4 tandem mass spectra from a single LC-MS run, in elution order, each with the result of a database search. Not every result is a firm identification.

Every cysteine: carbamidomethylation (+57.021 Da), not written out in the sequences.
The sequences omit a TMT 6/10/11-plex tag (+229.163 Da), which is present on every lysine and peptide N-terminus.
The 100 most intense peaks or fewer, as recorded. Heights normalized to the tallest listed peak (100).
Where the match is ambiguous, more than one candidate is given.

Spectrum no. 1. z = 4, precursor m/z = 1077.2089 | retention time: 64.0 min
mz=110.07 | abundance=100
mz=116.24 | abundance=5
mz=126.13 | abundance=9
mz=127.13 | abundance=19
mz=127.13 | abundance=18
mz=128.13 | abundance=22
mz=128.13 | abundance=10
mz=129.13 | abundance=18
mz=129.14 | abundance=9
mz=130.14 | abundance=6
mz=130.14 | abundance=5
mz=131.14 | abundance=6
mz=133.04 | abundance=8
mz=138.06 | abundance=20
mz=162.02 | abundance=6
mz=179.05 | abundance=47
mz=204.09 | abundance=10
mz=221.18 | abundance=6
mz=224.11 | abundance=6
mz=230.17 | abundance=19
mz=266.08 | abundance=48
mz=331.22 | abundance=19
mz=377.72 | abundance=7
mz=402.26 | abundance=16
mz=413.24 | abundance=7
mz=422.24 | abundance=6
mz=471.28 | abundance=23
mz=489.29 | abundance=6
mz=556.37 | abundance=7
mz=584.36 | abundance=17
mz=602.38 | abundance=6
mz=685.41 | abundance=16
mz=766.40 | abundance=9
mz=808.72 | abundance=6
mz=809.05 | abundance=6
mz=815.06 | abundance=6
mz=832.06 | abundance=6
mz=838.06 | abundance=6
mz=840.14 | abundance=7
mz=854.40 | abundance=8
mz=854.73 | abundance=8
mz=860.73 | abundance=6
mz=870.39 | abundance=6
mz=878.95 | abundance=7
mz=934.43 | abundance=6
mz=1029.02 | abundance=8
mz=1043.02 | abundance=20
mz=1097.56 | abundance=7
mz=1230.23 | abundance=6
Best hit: TASLT[Phospho]SASSVDGSRPQPCAHSDSSEGM[Oxidation]GQVNHTM[Oxidation]EVSC
Reliability: 60%
Also possible: TASLTS[Phospho]ASSVDGSRPQPCAHSDSSEGM[Oxidation]GQVNHTM[Oxidation]EVSC, probability 15%; TAS[Phospho]LTSASSVDGSRPQPCAHSDSSEGM[Oxidation]GQVNHTM[Oxidation]EVSC, probability 5%
Too few site-determining ions to place the modification firmly.
Annotated peaks, taking the likeliest candidate: 179.05 -> y1 | 266.08 -> y2 | 331.22 -> b1 | 402.26 -> b2 | 489.29 -> b3 | 602.38 -> b4 | 870.39 -> b23+++ | 471.28 -> b3-H2O | 584.36 -> b4-H2O | 685.41 -> b5-H3PO4 | 766.40 -> b14-H3PO4++ | 878.95 -> b16-H3PO4++ | 1043.02 -> b19-H3PO4++ | 110.07 -> Imm-H | 133.04 -> Imm-C(cam) | 230.17 -> intact tag | 126.13 -> reporter | 127.13 -> reporter | 127.13 -> reporter | 128.13 -> reporter | 128.13 -> reporter | 129.13 -> reporter | 129.14 -> reporter | 130.14 -> reporter | 130.14 -> reporter | 131.14 -> reporter

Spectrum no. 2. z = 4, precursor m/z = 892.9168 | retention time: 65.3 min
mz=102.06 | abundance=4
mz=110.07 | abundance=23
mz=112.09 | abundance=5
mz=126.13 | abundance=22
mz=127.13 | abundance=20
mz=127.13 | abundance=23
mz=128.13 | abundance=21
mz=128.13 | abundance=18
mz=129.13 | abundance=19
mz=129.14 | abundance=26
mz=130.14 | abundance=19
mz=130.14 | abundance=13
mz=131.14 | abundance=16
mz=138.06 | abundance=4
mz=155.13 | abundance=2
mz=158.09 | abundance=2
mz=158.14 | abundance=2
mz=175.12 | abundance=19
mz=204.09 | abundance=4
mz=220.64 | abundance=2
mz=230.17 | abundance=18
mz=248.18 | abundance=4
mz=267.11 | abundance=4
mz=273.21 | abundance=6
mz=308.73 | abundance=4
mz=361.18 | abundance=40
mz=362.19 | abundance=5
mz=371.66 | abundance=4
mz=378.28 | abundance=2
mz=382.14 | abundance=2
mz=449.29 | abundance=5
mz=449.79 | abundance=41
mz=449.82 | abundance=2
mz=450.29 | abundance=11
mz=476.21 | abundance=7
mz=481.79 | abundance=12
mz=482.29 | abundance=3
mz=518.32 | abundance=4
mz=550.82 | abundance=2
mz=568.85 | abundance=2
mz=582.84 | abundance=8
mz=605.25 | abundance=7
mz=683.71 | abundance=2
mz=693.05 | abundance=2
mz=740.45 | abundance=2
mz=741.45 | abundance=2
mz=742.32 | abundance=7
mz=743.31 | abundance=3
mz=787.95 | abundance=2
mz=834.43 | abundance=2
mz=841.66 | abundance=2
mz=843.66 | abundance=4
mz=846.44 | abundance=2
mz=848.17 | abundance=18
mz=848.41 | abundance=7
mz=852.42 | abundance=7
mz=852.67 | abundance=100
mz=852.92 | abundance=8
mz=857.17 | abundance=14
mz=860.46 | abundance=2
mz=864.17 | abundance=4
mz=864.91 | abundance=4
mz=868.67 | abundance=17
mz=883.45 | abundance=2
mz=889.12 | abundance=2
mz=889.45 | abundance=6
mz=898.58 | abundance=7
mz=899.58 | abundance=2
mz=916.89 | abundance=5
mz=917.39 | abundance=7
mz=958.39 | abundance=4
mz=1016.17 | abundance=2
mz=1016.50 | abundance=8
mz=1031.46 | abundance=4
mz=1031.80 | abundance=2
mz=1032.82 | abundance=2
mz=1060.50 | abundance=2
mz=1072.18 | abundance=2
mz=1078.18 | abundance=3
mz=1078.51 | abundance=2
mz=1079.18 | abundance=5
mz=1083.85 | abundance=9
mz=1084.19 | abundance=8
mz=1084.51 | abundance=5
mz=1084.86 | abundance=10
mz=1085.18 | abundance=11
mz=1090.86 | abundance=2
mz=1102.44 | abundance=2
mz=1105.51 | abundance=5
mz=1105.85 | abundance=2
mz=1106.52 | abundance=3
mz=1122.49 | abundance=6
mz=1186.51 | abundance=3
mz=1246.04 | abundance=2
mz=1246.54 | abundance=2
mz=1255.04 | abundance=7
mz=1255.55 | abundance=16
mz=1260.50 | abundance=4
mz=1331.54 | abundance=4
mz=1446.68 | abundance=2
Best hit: M[Oxidation]KLDHELS[Phospho]LDRESEAGTGSSEHEDGER
Reliability: 90%
Also possible: M[Oxidation]KLDHELSLDRES[Phospho]EAGTGSSEHEDGER, probability 10%
Too few site-determining ions to place the modification firmly.
Annotated peaks, taking the likeliest candidate: 175.12 -> y1 | 361.18 -> y3 | 476.21 -> y4 | 605.25 -> y5 | 742.32 -> y6 | 371.66 -> y6++ | 958.39 -> y8 | 1102.44 -> y10 | 1260.50 -> y12 | 1331.54 -> y13 | 916.89 -> y17++ | 481.79 -> b4++ | 1031.80 -> b23+++ | 158.09 -> y1-NH3 | 1186.51 -> y22-H3PO4++ | 1255.04 -> y23-H3PO4++ | 898.58 -> b4-CH4SO | 382.14 -> int DHE | 102.06 -> Imm-E | 110.07 -> Imm-H | 112.09 -> Imm-R-NH3 | 230.17 -> intact tag | 126.13 -> reporter | 127.13 -> reporter | 127.13 -> reporter | 128.13 -> reporter | 128.13 -> reporter | 129.13 -> reporter | 129.14 -> reporter | 130.14 -> reporter | 130.14 -> reporter | 131.14 -> reporter | 362.19 -> y3 iso1 | 482.29 -> b4++ iso1 | 743.31 -> y6 iso1 | 899.58 -> b4-CH4SO iso1 | 917.39 -> y17++ iso1 | 1255.55 -> y23-H3PO4++ iso1

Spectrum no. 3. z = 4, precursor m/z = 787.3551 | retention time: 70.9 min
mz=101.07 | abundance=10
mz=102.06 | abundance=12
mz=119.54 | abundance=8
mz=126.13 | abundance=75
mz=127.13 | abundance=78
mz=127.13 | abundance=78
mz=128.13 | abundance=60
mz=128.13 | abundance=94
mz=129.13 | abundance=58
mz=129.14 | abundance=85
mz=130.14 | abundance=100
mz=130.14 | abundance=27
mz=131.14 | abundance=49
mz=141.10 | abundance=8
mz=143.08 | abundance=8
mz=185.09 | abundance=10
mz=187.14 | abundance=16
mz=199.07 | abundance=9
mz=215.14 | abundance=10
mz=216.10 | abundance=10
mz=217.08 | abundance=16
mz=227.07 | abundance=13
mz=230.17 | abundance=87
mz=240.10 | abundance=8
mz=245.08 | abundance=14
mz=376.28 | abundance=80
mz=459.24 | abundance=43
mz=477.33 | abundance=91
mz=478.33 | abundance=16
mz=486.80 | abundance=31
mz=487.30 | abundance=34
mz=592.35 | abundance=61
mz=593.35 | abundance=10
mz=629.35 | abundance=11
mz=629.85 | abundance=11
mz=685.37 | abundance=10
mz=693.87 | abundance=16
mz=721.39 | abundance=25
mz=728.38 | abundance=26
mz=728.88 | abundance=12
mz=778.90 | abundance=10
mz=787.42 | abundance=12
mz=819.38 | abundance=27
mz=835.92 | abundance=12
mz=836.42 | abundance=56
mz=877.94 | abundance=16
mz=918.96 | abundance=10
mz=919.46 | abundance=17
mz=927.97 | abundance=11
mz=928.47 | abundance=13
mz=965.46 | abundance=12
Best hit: NDGVKES[Phospho]SES[Phospho]TNTTIEDEDTK
Reliability: 15%
Also possible: NDGVKES[Phospho]SESTNT[Phospho]TIEDEDTK, probability 15%; NDGVKES[Phospho]SESTNTT[Phospho]IEDEDTK, probability 10%; NDGVKESS[Phospho]ES[Phospho]TNTTIEDEDTK, probability 10%
Too few site-determining ions to place the modification firmly.
Annotated peaks, taking the likeliest candidate: 376.28 -> y1 | 477.33 -> y2 | 592.35 -> y3 | 721.39 -> y4 | 836.42 -> y5 | 965.46 -> y6 | 459.24 -> b2 | 486.80 -> b5++ | 629.35 -> b8-H3PO4++ | 693.87 -> b9-H3PO4++ | 187.14 -> int TI-CO | 199.07 -> int SE-H2O | 215.14 -> int TI | 216.10 -> int TN | 217.08 -> int SE | 227.07 -> int ED-H2O | 245.08 -> int ED | 102.06 -> Imm-E | 230.17 -> intact tag | 126.13 -> reporter | 127.13 -> reporter | 127.13 -> reporter | 128.13 -> reporter | 128.13 -> reporter | 129.13 -> reporter | 129.14 -> reporter | 130.14 -> reporter | 130.14 -> reporter | 131.14 -> reporter | 478.33 -> y2 iso1 | 487.30 -> b5++ iso1 | 593.35 -> y3 iso1 | 629.85 -> b8-H3PO4++ iso1

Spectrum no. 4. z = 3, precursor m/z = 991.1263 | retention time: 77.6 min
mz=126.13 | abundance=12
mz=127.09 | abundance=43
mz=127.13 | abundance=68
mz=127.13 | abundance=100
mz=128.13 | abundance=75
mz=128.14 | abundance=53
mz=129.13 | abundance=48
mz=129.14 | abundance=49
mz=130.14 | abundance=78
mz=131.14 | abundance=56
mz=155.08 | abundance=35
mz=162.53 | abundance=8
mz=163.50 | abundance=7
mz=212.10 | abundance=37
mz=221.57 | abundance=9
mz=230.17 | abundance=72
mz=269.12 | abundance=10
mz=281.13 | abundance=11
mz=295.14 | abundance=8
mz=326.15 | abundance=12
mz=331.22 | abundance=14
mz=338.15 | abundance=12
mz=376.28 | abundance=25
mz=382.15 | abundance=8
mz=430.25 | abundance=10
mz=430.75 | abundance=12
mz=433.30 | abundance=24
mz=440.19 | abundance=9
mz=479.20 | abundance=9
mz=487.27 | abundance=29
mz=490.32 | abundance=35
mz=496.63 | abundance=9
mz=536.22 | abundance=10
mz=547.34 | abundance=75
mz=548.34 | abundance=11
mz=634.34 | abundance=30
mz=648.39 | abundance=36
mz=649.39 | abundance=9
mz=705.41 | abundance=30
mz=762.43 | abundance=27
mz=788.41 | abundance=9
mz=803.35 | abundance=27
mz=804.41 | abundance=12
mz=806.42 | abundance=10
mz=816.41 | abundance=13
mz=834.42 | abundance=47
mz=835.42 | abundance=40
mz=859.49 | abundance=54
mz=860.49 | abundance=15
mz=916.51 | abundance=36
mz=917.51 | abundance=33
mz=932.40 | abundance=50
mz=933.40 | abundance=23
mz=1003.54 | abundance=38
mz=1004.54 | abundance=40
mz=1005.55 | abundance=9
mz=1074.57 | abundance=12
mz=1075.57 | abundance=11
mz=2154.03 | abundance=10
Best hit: TSS[Phospho]FAEPGGGGGGGGGGPGGSASGPGGTGGGK
Reliability: 60%
Also possible: TS[Phospho]SFAEPGGGGGGGGGGPGGSASGPGGTGGGK, probability 35%
Too few site-determining ions to place the modification firmly.
Annotated peaks, taking the likeliest candidate: 376.28 -> y1 | 433.30 -> y2 | 490.32 -> y3 | 547.34 -> y4 | 648.39 -> y5 | 705.41 -> y6 | 762.43 -> y7 | 859.49 -> y8 | 430.25 -> y8++ | 916.51 -> y9 | 1003.54 -> y10 | 1074.57 -> y11 | 331.22 -> b1 | 803.35 -> b5 | 932.40 -> b6 | 487.27 -> b3-H3PO4 | 634.34 -> b4-H3PO4 | 834.42 -> b6-H3PO4 | 127.09 -> int PG-CO | 155.08 -> int PG | 212.10 -> int PGG | 269.12 -> int PGGG | 326.15 -> int PGGGG | 230.17 -> intact tag | 126.13 -> reporter | 127.13 -> reporter | 127.13 -> reporter | 128.13 -> reporter | 128.14 -> reporter | 129.13 -> reporter | 129.14 -> reporter | 130.14 -> reporter | 131.14 -> reporter | 548.34 -> y4 iso1 | 649.39 -> y5 iso1 | 835.42 -> b6-H3PO4 iso1 | 860.49 -> y8 iso1 | 917.51 -> y9 iso1 | 933.40 -> b6 iso1 | 1004.54 -> y10 iso1 | 1005.55 -> y10 iso2 | 1075.57 -> y11 iso1

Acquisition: The sample was prepared from Mus musculus. Proteins were subjected to digestion with trypsin. Peptides were fragmented with HCD.